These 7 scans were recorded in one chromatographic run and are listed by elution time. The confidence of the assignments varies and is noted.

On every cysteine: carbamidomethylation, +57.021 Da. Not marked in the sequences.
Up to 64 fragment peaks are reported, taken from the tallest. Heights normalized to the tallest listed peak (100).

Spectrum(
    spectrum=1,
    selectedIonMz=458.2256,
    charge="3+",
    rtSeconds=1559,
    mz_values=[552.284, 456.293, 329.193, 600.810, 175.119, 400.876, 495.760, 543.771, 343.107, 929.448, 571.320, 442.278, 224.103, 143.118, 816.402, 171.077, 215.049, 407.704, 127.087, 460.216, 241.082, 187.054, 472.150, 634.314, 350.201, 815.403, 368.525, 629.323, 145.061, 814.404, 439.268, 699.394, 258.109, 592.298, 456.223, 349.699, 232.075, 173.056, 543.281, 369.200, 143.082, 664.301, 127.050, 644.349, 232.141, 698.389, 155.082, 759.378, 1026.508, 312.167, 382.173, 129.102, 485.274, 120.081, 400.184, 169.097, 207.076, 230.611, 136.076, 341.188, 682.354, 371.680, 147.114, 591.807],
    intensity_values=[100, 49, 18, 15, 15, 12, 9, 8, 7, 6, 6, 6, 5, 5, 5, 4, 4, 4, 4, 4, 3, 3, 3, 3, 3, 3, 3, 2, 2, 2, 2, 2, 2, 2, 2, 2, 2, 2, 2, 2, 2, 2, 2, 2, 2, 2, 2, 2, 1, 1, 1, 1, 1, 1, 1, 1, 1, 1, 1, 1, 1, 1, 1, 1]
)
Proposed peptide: DGPP[Oxidation]GLRGFP[Oxidation]GDR [high, 90%]
Mass error: +1.3 ppm
Matched intensity: 53%
Protein's organism: Mus musculus
Observed mass: 1371.655 Da
Marked peaks:
175.119  y1
460.216  y4
230.611  y4^2
664.301  y6
495.760  y9^2
552.284  y10^2
368.525  y10^3
600.810  y11^2
400.876  y11^3
629.323  y12^2
173.056  b2
1026.508  b10
543.281  y10-H2O^2
543.771  y10-NH3^2
591.807  y11-H2O^2
592.298  y11-NH3^2
145.061  a2
127.087  internal-GP-CO
143.082  internal-P[Oxidation]G-CO
155.082  internal-GP
171.077  internal-P[Oxidation]G
644.349  internal-P[Oxidation]GLRGF
120.081  imm(F)

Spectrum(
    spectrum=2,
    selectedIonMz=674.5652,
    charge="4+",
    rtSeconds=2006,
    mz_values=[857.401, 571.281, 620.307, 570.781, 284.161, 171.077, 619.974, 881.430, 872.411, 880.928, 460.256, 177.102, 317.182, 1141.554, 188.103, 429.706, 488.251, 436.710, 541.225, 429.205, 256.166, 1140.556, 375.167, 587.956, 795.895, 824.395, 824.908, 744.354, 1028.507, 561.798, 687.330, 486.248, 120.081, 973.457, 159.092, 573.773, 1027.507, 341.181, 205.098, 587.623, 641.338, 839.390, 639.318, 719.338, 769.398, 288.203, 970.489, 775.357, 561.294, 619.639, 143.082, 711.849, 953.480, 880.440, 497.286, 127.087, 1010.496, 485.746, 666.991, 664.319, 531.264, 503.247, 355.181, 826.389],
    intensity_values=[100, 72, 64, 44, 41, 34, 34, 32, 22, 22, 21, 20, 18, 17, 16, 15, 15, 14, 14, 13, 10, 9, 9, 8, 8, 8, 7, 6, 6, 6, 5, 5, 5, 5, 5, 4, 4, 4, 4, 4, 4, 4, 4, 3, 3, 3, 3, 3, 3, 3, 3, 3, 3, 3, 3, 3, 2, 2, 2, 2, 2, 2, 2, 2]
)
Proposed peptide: unassigned
Observed mass: 2694.232 Da

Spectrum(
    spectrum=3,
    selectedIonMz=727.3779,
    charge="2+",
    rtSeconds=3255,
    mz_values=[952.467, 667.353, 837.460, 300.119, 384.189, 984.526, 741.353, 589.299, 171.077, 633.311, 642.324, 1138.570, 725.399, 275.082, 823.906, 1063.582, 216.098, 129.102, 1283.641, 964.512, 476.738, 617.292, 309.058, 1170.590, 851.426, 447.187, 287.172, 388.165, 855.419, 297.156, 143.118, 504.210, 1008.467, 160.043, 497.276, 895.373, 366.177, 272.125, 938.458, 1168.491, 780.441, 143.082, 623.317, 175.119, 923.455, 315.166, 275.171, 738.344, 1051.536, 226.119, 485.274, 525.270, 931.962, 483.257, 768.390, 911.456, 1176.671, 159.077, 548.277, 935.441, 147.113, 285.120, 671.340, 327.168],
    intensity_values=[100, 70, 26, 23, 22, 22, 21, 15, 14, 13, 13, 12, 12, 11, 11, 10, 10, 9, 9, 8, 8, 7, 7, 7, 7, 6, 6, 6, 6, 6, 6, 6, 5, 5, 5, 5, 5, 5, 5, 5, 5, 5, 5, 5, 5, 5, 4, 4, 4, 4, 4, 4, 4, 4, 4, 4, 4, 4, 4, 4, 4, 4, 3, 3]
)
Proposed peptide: GLP[Oxidation]GEFGLP[Oxidation]GPAGPR [moderate, 75%]; else another sequence or form [very low, 25%]
Observed mass: 1452.741 Da
Marked peaks:
175.119  y1
667.353  y7
780.441  y8
837.460  y9
984.526  y10
1170.590  y12
1283.641  y13
642.324  y13^2
617.292  b6
143.118  a2
589.299  a6
226.119  internal-GPA
300.119  internal-P[Oxidation]GE
447.187  internal-P[Oxidation]GEF
504.210  internal-P[Oxidation]GEFG

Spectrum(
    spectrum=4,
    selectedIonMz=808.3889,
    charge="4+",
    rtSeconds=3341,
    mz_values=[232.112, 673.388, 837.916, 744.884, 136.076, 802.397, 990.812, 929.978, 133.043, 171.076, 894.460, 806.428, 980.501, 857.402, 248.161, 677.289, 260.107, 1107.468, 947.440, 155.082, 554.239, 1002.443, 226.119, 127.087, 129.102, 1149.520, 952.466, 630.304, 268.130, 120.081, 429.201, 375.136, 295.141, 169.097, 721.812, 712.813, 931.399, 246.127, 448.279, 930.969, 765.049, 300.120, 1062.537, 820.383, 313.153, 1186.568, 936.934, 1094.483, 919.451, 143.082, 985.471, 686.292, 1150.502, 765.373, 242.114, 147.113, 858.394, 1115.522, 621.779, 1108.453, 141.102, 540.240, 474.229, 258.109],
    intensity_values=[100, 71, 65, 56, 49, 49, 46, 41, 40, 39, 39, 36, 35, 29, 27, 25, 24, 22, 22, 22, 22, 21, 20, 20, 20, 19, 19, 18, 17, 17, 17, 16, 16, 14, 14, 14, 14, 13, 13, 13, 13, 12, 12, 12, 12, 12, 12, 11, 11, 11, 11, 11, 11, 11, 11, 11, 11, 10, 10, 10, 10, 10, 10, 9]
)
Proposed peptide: CVDVRPGYCYTALAN[Deamidated]GRCSNQLPQSITK isolated at M+1 [high, 90%]
Matched intensity: 68%
Protein's organism: Mus musculus
Observed mass: 3229.526 Da (M+1 peak)
Marked peaks:
147.113  y1
248.161  y2
448.279  y4
673.388  y6
744.884  y13^2
802.397  y14^2
837.916  y15^2
894.460  y16^2
929.978  y17^2
980.501  y18^2
919.451  y24^3
952.466  y25^3
990.812  y26^3
260.107  b2
375.136  b3
630.304  b5
947.440  b8
474.229  b8^2
1107.468  b9
554.239  b9^2
686.292  b11^2
721.812  b12^2
129.102  y1-H2O
677.289  b11-H2O^2
712.813  b12-H2O^2
133.043  a1
232.112  a2
127.087  internal-PG-CO
155.082  internal-PG
226.119  internal-PQ
295.141  internal-PQS-H2O
313.153  internal-PQS
136.076  imm(Y)

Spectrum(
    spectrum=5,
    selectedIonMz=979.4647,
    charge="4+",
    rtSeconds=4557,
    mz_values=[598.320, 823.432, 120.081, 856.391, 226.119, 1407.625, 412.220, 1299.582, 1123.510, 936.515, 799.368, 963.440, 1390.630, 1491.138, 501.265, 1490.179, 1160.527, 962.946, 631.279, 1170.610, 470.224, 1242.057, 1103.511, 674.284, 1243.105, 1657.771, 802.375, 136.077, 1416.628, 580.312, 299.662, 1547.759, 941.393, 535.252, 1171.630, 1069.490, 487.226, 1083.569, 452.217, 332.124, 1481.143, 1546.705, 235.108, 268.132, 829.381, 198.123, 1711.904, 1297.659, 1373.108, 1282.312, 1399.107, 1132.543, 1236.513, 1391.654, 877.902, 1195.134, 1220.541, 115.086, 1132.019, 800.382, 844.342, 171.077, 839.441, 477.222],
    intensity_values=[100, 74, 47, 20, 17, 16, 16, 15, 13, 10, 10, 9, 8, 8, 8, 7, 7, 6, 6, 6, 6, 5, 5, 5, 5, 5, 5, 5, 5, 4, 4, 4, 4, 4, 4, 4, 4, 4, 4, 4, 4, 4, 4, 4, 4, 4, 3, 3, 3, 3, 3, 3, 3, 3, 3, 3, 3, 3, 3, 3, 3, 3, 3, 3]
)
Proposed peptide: GRTGDSGPAGPP[Oxidation]GPP[Oxidation]GPP[Oxidation]GPP[Oxidation]GPPSGGYDFSFLPQPPQEK [moderate, 70%]; else another sequence or form [very low, 30%]
Observed mass: 3913.830 Da
Marked peaks:
501.265  y4
598.320  y5
299.662  y5^2
823.432  y7
412.220  y7^2
936.515  y8
1083.569  y9
1170.610  y10
487.226  b5
631.279  b7
799.368  b9
856.391  b10
477.222  b11^2
1123.510  b13
1390.630  b16
1657.771  b19
829.381  b19^2
877.902  b20^2
962.946  b22^2
1103.511  b25^2
1132.019  b26^2
1160.527  b27^2
1242.057  b28^2
1299.582  b29^2
1373.108  b30^2
1416.628  b31^2
1490.179  b32^2
1546.705  b33^2
580.312  y5-H2O
235.108  b5-H2O^2
1407.625  b31-H2O^2
1481.143  b32-H2O^2
171.077  internal-P[Oxidation]G
198.123  internal-PQ-CO
226.119  internal-PQ
535.252  internal-PP[Oxidation]GPP[Oxidation]G
120.081  imm(F)
136.077  imm(Y)
963.440  b22^2 isotope

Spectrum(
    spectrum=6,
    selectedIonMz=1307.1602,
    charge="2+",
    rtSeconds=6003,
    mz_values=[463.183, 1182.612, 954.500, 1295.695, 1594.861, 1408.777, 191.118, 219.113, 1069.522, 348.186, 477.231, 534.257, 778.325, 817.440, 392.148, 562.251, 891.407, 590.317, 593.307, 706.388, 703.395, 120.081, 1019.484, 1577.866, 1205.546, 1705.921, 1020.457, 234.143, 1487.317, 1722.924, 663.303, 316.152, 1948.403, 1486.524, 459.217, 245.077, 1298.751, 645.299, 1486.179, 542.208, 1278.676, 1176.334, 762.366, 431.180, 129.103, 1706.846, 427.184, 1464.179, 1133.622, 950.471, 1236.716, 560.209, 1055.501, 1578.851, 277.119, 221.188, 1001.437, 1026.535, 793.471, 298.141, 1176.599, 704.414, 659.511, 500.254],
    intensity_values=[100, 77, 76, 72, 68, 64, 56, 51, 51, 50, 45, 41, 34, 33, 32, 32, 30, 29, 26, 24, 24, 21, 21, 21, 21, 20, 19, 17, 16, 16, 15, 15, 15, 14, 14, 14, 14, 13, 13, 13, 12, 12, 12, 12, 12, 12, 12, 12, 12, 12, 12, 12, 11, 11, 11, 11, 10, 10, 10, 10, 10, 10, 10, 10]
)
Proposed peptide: AFEN[Deamidated]VTDLQWLILDHNLLENSK [very high, 98%]
Mass error: -2.4 ppm
Matched intensity: 73%
Protein's organism: Mus musculus
Observed mass: 2612.306 Da
Marked peaks:
234.143  y2
348.186  y3
477.231  y4
590.317  y5
703.395  y6
817.440  y7
954.500  y8
1069.522  y9
1182.612  y10
1295.695  y11
1408.777  y12
1594.861  y13
1722.924  y14
1026.535  y17^2
219.113  b2
463.183  b4
562.251  b5
663.303  b6
778.325  b7
891.407  b8
1205.546  b10
129.103  y1-H2O
459.217  y4-H2O
1278.676  y11-NH3
191.118  a2
534.257  a5
245.077  internal-EN[Deamidated]
277.119  internal-FE
298.141  internal-N[Deamidated]VT-H2O
316.152  internal-N[Deamidated]VT
392.148  internal-FEN[Deamidated]
431.180  internal-N[Deamidated]VTD
120.081  imm(F)

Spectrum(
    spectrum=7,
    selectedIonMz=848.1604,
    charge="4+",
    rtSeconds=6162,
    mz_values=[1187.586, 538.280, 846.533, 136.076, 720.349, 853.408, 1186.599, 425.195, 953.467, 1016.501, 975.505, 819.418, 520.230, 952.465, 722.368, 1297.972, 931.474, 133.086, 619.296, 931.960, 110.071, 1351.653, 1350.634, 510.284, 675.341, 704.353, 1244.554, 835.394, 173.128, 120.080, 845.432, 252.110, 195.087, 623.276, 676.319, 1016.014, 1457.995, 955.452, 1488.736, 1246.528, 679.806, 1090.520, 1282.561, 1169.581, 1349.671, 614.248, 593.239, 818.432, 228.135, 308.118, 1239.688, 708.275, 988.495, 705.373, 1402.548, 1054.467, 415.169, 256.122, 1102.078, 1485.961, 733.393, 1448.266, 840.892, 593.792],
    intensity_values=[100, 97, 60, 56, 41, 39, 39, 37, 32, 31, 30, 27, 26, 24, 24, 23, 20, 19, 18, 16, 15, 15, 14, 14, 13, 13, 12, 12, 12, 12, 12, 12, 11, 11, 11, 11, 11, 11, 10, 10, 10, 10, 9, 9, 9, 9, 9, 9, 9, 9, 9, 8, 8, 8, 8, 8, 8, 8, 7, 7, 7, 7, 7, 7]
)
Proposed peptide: HGMVIPSMYNNLGLFIN[Deamidated]HYPN[Deamidated]GVVTVNCAR [very low, 25%]; else HGMVIPSMYN[Deamidated]N[Deamidated]LGLFINHYPNGVVTVNCAR [very low, 15%]; else HGMVIPSMYNN[Deamidated]LGLFIN[Deamidated]HYPNGVVTVNCAR [very low, 15%]; else HGMVIPSMYN[Deamidated]NLGLFINHYPN[Deamidated]GVVTVNCAR [very low, 15%]; else another sequence or form [very low, 30%]
Observed mass: 3388.612 Da
Marked peaks (first sequence):
520.230  y4
619.296  y5
720.349  y6
819.418  y7
975.505  y9
1090.520  y10
1187.586  y11
1350.634  y12
931.960  y16^2
988.495  y17^2
195.087  b2
425.195  b4
538.280  b5
722.368  b7
853.408  b8
1244.554  b11
252.110  y4-NH3^2
1169.581  y11-H2O
308.118  b3-H2O
704.353  b7-H2O
835.394  b8-H2O
510.284  a5
228.135  internal-NL
593.239  internal-PSMYN
110.071  imm(H)
120.080  imm(F)
136.076  imm(Y)

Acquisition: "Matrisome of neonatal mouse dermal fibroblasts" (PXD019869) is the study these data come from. Taxon: Mus musculus. The study compares the protein composition of extracellular matrices deposited in vitro by neonatal mouse dermal fibroblasts from wild-type, Spag17 heterozygous and Spag17 knockout mice. Cell-derived matrices were decellularized and analysed by label-free LC-MS/MS proteomics. The protein sample was treated with trypsin for digestion. Instrument for these spectra: LTQ Orbitrap Velos.